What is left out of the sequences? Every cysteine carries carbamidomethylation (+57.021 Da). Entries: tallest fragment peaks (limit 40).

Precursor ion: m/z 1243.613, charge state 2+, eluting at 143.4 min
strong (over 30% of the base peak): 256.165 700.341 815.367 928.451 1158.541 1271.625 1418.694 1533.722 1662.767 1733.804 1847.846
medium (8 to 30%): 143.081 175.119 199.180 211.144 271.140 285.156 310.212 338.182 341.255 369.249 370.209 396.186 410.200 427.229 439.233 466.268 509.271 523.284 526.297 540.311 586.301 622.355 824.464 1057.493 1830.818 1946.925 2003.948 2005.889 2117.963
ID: AALINGVNAEDFITEIDNFTYR (99%)
Mods: none
Elemental formula: C111H168N28O37
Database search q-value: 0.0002
Order taken from the database: none
Explained peaks: b2 143.081, y1 175.119, b3 256.165, internal-NGV 271.140, internal-ING 285.156, y2 338.182, a4 341.255, b4 369.249, y3 439.233, b5-NH3 466.268, b6-NH3 523.284, b6 540.311, y4 586.301, b7-NH3 622.355, y5 700.341, y6 815.367, b9 824.464, y7 928.451, y8 1057.493, y9 1158.541, y10 1271.625, y11 1418.694, y12 1533.722, y13 1662.767, y14 1733.804, y15-NH3 1830.818, y15 1847.846, y16 1946.925, y17 2003.948, y18 2117.963

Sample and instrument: The sample under study is from Aedes aegypti aegypti. Sample details: material: eggshell from mature ovarian follicles; extract: 6 M guanidine hydrochloride extraction, gel band; time: 4 days after blood meal. Enzyme: trypsin. Note that the instrument was Q Exactive Plus.